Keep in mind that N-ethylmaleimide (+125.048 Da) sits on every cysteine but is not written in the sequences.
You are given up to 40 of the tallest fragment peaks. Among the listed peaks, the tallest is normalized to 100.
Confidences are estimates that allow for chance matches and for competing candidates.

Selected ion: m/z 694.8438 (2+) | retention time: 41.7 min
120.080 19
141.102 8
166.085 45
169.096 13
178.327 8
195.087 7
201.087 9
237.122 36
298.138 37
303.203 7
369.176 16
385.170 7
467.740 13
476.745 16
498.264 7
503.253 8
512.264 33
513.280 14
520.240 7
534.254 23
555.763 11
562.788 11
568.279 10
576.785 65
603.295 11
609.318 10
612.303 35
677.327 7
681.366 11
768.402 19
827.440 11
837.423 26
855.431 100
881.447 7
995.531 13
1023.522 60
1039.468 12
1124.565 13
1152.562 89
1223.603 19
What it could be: {"INERPASSPAEAF": "65%", "LNERPASSPAEAF": "30%"}
Mass alone cannot separate the I and L versions.
Peak labels for the leading candidate:
120.080 19 Imm-F
141.102 8 internal-PA-28
166.085 45 y1
169.096 13 internal-PA
178.327 8 n/a
195.087 7 n/a
201.087 9 internal-AE
237.122 36 y2
298.138 37 internal-PAE
303.203 7 n/a
369.176 16 internal-PAEA
385.170 7 internal-SPAE
467.740 13 b9-18^2+
476.745 16 b9^2+
498.264 7 n/a
503.253 8 b10-18^2+
512.264 33 b10^2+
513.280 14 b4
520.240 7 n/a
534.254 23 y5
555.763 11 n/a
562.788 11 n/a
568.279 10 n/a
576.785 65 b11^2+
603.295 11 b12-18^2+
609.318 10 n/a
612.303 35 b12^2+
677.327 7 n/a
681.366 11 b6
768.402 19 b7
827.440 11 a8
837.423 26 b8-18
855.431 100 b8
881.447 7 n/a
995.531 13 a10
1023.522 60 b10
1039.468 12 n/a
1124.565 13 a11
1152.562 89 b11
1223.603 19 b12

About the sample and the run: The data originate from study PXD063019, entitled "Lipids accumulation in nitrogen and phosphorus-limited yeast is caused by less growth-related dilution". The study's record names Yarrowia lipolytica and Rhodotorula toruloides. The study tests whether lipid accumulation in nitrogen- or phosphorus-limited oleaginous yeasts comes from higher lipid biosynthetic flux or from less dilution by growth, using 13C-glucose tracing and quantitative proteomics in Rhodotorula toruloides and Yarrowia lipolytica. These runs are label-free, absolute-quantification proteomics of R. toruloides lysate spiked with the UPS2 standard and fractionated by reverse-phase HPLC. Sample details: strain: IFO0880; material: cells; method: label-free data-dependent acquisition, Orbitrap Fusion Lumos. Digestion protease: trypsin. Spectra were acquired by HCD fragmentation.